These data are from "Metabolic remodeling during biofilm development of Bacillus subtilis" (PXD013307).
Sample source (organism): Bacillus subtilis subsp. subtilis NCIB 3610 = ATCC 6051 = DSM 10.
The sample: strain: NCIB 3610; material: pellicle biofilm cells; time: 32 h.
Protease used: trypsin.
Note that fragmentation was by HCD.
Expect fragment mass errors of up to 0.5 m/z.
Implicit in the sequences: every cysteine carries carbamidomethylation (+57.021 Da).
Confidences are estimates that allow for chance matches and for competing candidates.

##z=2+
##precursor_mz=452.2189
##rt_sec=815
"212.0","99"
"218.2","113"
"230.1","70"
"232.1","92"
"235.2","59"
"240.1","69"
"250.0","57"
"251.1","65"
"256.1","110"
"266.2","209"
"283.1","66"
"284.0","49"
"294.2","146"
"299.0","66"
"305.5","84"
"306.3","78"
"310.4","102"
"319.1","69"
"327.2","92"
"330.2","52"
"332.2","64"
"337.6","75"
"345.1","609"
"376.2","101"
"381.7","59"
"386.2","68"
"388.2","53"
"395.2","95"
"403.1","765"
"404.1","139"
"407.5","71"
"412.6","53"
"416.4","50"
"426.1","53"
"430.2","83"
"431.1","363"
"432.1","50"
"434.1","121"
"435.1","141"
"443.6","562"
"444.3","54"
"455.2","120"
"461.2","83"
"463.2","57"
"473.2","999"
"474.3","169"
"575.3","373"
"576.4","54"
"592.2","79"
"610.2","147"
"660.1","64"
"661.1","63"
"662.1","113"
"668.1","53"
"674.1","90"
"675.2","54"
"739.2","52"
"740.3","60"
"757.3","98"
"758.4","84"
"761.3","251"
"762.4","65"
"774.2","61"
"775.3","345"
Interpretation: AASVNNDGR
Certainty: very strong
Competing matches: n/a
Modifications: none
Formula: C34H58N14O15
Theoretical neutral mass: 902.4206 Da
Mass error: +2.9 ppm
Explained intensity: 21%
Cleavages seen: 5 of 8
From protein: Polyketide synthase PksJ (pksJ, P40806)
Position in protein: 4834-4842
Taxon: Bacillus subtilis
Order not fixed by the main ion series: N6-D7, G8-R9
Explained peaks: b3-H2O (212.0) | b3 (230.1) | y2 (232.1) | y3-NH3 (330.2) | b5-NH3 (426.1) | precursor-H2O^2 (443.6) | y4 (461.2) | y5 (575.3) | y5 iso1 (576.4) | y6 (674.1) | y7 (761.3) | y7 iso1 (762.4)